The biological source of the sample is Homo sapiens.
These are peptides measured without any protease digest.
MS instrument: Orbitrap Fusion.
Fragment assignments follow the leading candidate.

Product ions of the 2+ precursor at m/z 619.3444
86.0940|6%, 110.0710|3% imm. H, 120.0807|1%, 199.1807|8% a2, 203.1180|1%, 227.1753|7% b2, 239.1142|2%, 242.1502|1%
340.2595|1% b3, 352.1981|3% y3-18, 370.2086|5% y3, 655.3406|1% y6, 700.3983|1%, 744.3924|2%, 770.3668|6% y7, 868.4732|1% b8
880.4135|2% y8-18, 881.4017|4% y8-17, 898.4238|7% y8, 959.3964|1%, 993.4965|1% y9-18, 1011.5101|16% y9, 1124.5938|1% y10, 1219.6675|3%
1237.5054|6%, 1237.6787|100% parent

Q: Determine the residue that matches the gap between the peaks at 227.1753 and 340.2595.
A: The residue matching the gap of 113.0842 is leucine or isoleucine (L/I), residue mass 113.0841.

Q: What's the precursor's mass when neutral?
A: Using (m/z − 1.00728) × 2, the mass is 1236.674 Da.

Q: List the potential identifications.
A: LLIQDDAVHTL (0.99)

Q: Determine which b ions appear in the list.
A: b2, b3 and b8.

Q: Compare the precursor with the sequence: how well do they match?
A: Theory gives m/z 619.3430; the error is then +2.3 ppm.